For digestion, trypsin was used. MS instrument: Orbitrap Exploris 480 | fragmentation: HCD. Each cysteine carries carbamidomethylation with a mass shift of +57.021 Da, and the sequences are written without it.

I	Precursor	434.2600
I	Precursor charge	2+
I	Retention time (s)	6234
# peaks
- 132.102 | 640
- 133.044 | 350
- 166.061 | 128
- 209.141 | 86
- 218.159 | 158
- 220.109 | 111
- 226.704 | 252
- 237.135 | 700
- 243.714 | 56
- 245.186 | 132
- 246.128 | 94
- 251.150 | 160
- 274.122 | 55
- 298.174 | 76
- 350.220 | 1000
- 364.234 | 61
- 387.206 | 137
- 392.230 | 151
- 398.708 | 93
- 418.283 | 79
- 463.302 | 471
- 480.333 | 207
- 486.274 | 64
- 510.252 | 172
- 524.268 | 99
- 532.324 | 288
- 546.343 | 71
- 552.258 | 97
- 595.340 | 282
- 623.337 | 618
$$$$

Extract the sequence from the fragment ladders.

Precursor m/z 434.2600 at 2+ works out to 866.505 Da neutral mass.

With a proton (1.007) as the starting point, the b ladder from the N-terminus reads:
b2 237.135: +236.128 = a gap (could be H + V, in either order)
b3 350.220: +113.085 = L/I
b4 463.302: +113.082 = L/I
b5 623.337: +160.035 = C(+57.02)
Subtracting water and the last b ion from MH+: 226.17 = maybe L/I + L/I

What the steps support is {236.128}LLC{226.17}; they leave the rest open. L = Leu or Ile.

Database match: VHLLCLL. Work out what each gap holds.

236.128: VH, 236.127 by calculation
226.17: LL, 226.168 by calculation
Peptide mass: 866.505 Da (calculated).

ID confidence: 98%
Ion assignments: 132.102 y1, 245.186 y2, 237.135 b2, 350.220 b3, 463.302 b4, 623.337 b5, 387.206 y3-H2O, 209.141 a2, 595.340 a5, 246.128 int(LC-CO), 251.150 int(HL), 274.122 int(LC), 364.234 int(HLL), 524.268 int(HLLC), 133.044 imm C(cam)